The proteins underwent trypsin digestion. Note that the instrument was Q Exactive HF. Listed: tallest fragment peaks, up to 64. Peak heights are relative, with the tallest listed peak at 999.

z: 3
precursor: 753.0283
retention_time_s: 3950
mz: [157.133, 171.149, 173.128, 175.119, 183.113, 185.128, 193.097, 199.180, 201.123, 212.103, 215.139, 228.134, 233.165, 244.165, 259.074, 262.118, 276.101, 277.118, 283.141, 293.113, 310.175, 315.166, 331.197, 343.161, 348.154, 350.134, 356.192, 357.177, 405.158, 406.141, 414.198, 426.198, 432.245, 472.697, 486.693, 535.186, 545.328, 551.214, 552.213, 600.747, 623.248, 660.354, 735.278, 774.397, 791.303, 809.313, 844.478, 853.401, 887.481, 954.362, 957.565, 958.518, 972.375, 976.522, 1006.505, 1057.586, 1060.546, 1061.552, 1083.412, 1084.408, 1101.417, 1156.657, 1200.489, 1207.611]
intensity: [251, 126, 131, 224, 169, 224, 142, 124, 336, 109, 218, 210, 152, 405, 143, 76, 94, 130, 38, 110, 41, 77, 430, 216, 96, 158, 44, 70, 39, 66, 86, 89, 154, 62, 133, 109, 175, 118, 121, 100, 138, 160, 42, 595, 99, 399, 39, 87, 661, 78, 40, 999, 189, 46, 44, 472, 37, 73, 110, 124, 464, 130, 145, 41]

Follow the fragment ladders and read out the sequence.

Precursor (3+) at m/z 753.0283: neutral mass 2256.063 Da.

The y-ion series, read from the C-terminus, with a start of 19.018 (water plus a proton):
y2 244.165: +225.147 = possibly K + P
y3 331.197: +87.032 = S
y4 432.245: +101.048 = T
y5 545.328: +113.083 = L/I
y6 660.354: +115.026 = D
y7 774.397: +114.043 = N
y8 887.481: +113.084 = L/I
y9 958.518: +71.037 = A
y10 1057.586: +99.068 = V
y11 1156.657: +99.071 = V
Last y -> MH+ (whole peptide): 1100.41 = residues not identified by this step

We read the b series from the N-terminus, starting from a proton (1.007):
b2 276.101: +275.094 = possibly M(+15.99) + Q
b4 552.213: +276.112 = possibly E + F
b5 623.248: +71.035 = A
b? 809.313: +186.065 = possibly W, or A + D, or E + G
b? 972.375: +163.062 = Y
b? 1101.417: +129.042 = E
b? 1200.489: +99.072 = V

These steps get as far as <275.094><276.112>A<186.065>YEVVALNDLTS<225.147>, leaving the gaps open. Read L as L or I.

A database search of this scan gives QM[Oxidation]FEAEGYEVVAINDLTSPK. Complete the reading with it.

QM[Oxidation] accounts for the 275.094 gap (calc. 275.094).
FE accounts for the 276.112 gap (calc. 276.111).
EG accounts for the 186.065 gap (calc. 186.064).
PK accounts for the 225.147 gap (calc. 225.148).
Its calculated mass is 2256.062 Da, and the precursor gives 2256.063.

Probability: 99%
Marked peaks: 157.133 internal-AI-CO; 185.128 internal-AI; 212.103 b2-CH4SO; 215.139 internal-LT; 228.134 internal-IN; 244.165 y2; 259.074 b2-NH3; 276.101 b2; 277.118 internal-FE; 293.113 internal-YE; 331.197 y3; 343.161 internal-IND; 348.154 internal-FEA; 350.134 internal-EGY; 405.158 b3-H2O; 406.141 b3-NH3; 414.198 internal-AIND; 432.245 y4; 535.186 b4-NH3; 545.328 y5; 552.213 b4; 623.248 b5; 660.354 y6; 774.397 y7; 791.303 b7-H2O; 809.313 b7; 887.481 y8; 954.362 b8-H2O; 958.518 y9; 972.375 b8; 1057.586 y10; 1083.412 b9-H2O; 1084.408 b9-H2O 13C; 1101.417 b9; 1156.657 y11; 1200.489 b10